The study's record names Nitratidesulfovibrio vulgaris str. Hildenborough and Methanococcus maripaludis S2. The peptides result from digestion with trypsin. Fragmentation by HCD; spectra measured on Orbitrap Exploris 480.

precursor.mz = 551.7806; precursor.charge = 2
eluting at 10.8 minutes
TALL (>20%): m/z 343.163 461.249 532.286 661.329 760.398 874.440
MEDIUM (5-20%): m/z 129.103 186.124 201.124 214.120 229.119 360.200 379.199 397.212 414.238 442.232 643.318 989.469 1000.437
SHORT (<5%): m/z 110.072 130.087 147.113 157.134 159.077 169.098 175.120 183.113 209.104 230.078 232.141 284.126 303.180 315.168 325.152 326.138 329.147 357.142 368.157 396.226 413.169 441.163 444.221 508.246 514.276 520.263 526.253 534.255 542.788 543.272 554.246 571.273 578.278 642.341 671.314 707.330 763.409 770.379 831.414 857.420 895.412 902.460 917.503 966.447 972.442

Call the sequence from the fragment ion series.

A neutral mass of 1101.547 Da follows from the precursor at m/z 551.7806 with charge 2+.

The y ions, taken from the C-terminus, build up from water plus a proton (19.018):
y1 175.120: +156.102 = R
y2 232.141: +57.021 = G
y3 303.180: +71.039 = A
y4 360.200: +57.020 = G
y5 461.249: +101.049 = T
y6 532.286: +71.037 = A
y7 661.329: +129.043 = E
y8 760.398: +99.069 = V
y9 874.440: +114.042 = N
y10 989.469: +115.029 = D
MH+ - last y ion: 113.08 = L/I

b series from the N-terminal end, starting value H+ (1.007):
b2 229.119: +228.112 = a mass that would fit D + L/I, or E + V, or M + P
b3 343.163: +114.044 = N
b4 442.232: +99.069 = V
b5 571.273: +129.041 = E

The peptide LDNVEATGAGR is the match, with a theoretical mass of 1101.541 Da. The steps do not tell L from I, so the letters chosen there are not shown by the ladders.

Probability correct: 0.99
What each peak is: int(TG) = 159.077, y1 = 175.120, int(NV-CO) = 186.124, a2 = 201.124, int(NV) = 214.120, b2 = 229.119, int(DN) = 230.078, y2 = 232.141, y3 = 303.180, a3 = 315.168, b3-H2O = 325.152, b3-NH3 = 326.138, int(DNV) = 329.147, b3 = 343.163, y4 = 360.200, a4 = 414.238, b4 = 442.232, y5-NH3 = 444.221, y5 = 461.249, y6-H2O = 514.276, y6 = 532.286, prec-NH3²⁺ = 543.272, b5-NH3 = 554.246, b5 = 571.273, y7-H2O = 643.318, y7 = 661.329, y8 = 760.398, y9-NH3 = 857.420, y9 = 874.440, y10-NH3 = 972.442, y10 = 989.469